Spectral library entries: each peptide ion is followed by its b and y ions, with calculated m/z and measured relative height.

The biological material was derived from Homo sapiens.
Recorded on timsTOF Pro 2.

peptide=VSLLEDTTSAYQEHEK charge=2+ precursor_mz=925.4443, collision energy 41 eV
413.214; 0.625 "y3"
413.276; 0.396 "b4"
542.257; 1.000 "y4"
657.345; 0.312 "b6"
670.315; 0.302 "y5"
758.393; 0.719 "b7"
833.379; 0.104 "y6"
904.416; 0.552 "y7"
991.448; 0.667 "y8"
1092.496; 0.604 "y9"
1193.543; 0.427 "y10"
1308.570; 0.104 "y11"

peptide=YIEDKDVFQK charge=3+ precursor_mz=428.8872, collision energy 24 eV
277.155; 0.326 "b2"
422.240; 0.219 "y3"
504.753; 1.000 "y8^2"
521.308; 0.362 "y4"
561.295; 0.500 "y9^2"
636.335; 0.133 "y5"
764.346; 0.056 "b6"
764.430; 0.271 "y6"
863.415; 0.204 "b7"
879.457; 0.199 "y7"
1008.500; 0.056 "y8"

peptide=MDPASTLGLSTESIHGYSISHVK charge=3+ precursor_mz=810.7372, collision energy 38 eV
470.272; 0.650 "y4"
502.197; 0.379 "b5"
570.812; 0.437 "y10^2"
603.244; 0.476 "b6"
670.388; 0.204 "y6"
716.328; 0.456 "b7"
729.373; 0.466 "y13^2"
772.889; 0.214 "y14^2"
833.452; 0.262 "y7"
857.942; 0.854 "y16^2"
886.434; 0.291 "b9"
890.473; 0.466 "y8"
914.484; 0.650 "y17^2"
965.007; 0.980 "y18^2"
973.466; 0.223 "b10"
1008.523; 1.000 "y19^2"
1027.532; 0.534 "y9"
1044.042; 0.534 "y20^2"
1092.568; 0.505 "y21^2"
1203.556; 0.447 "b12"

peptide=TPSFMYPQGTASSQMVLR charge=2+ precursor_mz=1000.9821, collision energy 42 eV
286.140; 0.468 "b3"
433.208; 0.339 "b4"
564.249; 0.702 "b5"
727.312; 0.637 "b6"
733.403; 0.581 "y6"
820.435; 0.371 "y7"
824.365; 0.363 "b7"
952.423; 0.194 "b8"
992.519; 0.541 "y9"
1009.445; 0.202 "b9"
1049.541; 0.791 "y10"
1110.492; 0.218 "b10"
1181.530; 0.363 "b11"
1274.652; 1.000 "y12"
1437.715; 0.089 "y13"

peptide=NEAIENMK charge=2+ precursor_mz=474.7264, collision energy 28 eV
244.093; 0.628 "b2"
278.153; 0.209 "y2"
392.196; 0.543 "y3"
521.239; 0.962 "y4"
557.257; 0.628 "b5"
634.323; 0.324 "y5"
671.299; 0.238 "b6"
705.360; 1.000 "y6"
802.340; 0.791 "b7"
834.403; 0.857 "y7"

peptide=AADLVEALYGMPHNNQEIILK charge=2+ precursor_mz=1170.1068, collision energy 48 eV
599.304; 0.953 "b6"
670.341; 0.656 "b7"
783.425; 0.391 "b8"
971.552; 0.844 "y8"
1003.509; 0.516 "b10"
1134.550; 0.406 "b11"
1205.664; 1.000 "y10"

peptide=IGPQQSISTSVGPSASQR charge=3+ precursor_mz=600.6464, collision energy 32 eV
323.169; 0.658 "y6^2"
396.224; 0.658 "b4"
461.247; 0.549 "y4"
524.283; 0.423 "b5"
548.279; 1.000 "y5"
611.315; 0.423 "b6"
645.331; 0.514 "y6"
702.353; 0.802 "y7"
724.399; 0.369 "b7"
801.421; 0.414 "y8"
811.431; 0.180 "b8"
888.453; 0.261 "y9"
999.511; 0.469 "b10"
1155.600; 0.198 "b12"

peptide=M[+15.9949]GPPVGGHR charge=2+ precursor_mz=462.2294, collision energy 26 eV
205.064; 0.074 "b2"
302.117; 0.094 "b3"
312.178; 0.070 "y2"
369.199; 0.050 "y3"
399.170; 0.062 "b4"
426.221; 0.218 "y4"
498.238; 0.064 "b5"
525.289; 0.145 "y5"
555.260; 0.054 "b6"
612.281; 0.012 "b7"
622.342; 1.000 "y6"
719.395; 0.571 "y7"
749.340; 0.089 "b8"
776.416; 0.356 "y8"

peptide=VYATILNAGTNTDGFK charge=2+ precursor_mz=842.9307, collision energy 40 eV
263.139; 0.232 "b2"
334.176; 0.293 "b3"
351.203; 0.131 "y3"
435.224; 0.355 "b4"
548.308; 0.127 "b5"
567.277; 0.139 "y5"
661.392; 0.336 "b6"
681.320; 0.259 "y6"
775.435; 0.127 "b7"
782.368; 0.093 "y7"
839.389; 0.378 "y8"
846.472; 0.239 "b8"
903.493; 0.120 "b9"
910.427; 0.347 "y9"
1024.469; 0.563 "y10"
1137.553; 1.000 "y11"
1250.638; 0.259 "y12"
1351.685; 0.154 "y13"
1391.680; 0.050 "b14"
1422.722; 0.116 "y14"

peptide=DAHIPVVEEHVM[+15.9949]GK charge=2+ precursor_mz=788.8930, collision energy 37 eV
324.130; 0.457 "b3"
437.214; 1.000 "b4"
587.297; 0.236 "y5"
633.336; 0.370 "b6"
845.382; 0.079 "y7"
861.446; 0.228 "b8"
944.451; 0.220 "y8"
1043.519; 0.362 "y9"
1140.572; 0.220 "y10"
1253.656; 0.362 "y11"

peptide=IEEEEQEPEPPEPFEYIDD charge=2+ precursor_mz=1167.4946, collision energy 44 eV
362.156; 0.341 "y3"
501.219; 0.506 "b4"
525.219; 0.294 "y4"
630.262; 0.341 "b5"
654.262; 0.453 "y5"
758.320; 0.565 "b6"
801.330; 0.282 "y6"
887.363; 1.000 "b7"
898.383; 0.653 "y7"
984.416; 0.241 "b8"
1027.426; 0.682 "y8"
1113.458; 0.776 "b9"
1210.511; 0.135 "b10"
1221.531; 0.400 "y10"
1350.574; 0.165 "y11"
1436.606; 0.247 "b12"
1447.626; 0.341 "y12"

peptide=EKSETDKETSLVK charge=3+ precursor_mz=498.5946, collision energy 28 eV
246.181; 0.449 "y2"
547.345; 0.870 "y5"
618.820; 0.870 "y11^2"
674.336; 1.000 "b12^2"
676.388; 0.898 "y6"
690.294; 0.638 "b6"
804.483; 0.696 "y7"
919.509; 0.753 "y8"
1020.557; 0.580 "y9"
1135.511; 0.884 "b10"